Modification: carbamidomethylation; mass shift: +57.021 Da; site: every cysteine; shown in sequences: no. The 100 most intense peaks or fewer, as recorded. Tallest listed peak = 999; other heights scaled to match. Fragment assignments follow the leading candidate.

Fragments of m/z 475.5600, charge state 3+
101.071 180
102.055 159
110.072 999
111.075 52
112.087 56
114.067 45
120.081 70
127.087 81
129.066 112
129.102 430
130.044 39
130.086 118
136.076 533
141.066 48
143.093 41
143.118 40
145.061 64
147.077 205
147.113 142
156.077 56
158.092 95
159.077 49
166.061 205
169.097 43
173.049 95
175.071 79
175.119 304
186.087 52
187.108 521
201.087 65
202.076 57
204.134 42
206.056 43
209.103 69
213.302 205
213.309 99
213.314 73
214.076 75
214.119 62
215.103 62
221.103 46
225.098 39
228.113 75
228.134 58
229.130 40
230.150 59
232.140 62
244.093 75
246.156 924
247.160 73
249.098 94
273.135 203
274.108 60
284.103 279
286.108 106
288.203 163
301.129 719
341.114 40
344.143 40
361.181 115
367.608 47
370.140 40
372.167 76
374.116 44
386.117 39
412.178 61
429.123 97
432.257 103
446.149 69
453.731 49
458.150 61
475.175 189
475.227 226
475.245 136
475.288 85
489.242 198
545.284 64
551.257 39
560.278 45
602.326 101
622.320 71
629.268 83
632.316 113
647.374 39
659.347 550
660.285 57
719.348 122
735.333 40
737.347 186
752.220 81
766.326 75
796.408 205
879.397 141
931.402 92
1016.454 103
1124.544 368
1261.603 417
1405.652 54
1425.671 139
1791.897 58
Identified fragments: 175.119 y_1 | 246.156 y_2 | 361.181 y_3 | 489.242 y_4 | 602.326 y_5 | 659.347 y_6 | 796.408 y_7 | 1124.544 y_10 | 1261.603 y_11 | 301.129 b_2 | 372.167 b_3 | 629.268 b_5 | 766.326 b_6 | 412.178 b_7++ | 158.092 y_1-NH3 | 229.130 y_2-NH3 | 453.731 y_8-H2O++ | 273.135 a_2 | 201.087 int(AE) | 209.103 int(HA) | 244.093 int(QD) | 101.071 imm Q | 102.055 imm E | 110.072 imm H | 112.087 imm R-NH3 | 136.076 imm Y | 111.075 imm H M+1 | 247.160 y_2 M+1
Suggested sequence: YHAEQHGLQDAR (0.99)
Chemical formula: C60H89N21O20; Calculated monoisotopic mass: 1423.6593 Da; Mass error: -0.8 ppm; Bonds covered: 10 of 11; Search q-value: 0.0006; Observed mass: 1423.658 Da

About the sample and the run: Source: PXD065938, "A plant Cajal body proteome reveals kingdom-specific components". The biological material was derived from Nicotiana benthamiana. Conditions of this sample: material: leaf; extract: streptavidin-enriched biotinylated proteins; treatment: biotin labelling; method: Q Exactive HF, top7; pooled peak list. The protein sample was treated with trypsin for digestion. Processing: isotope clusters collapsed and converted to charge 1; other peaks left as measured.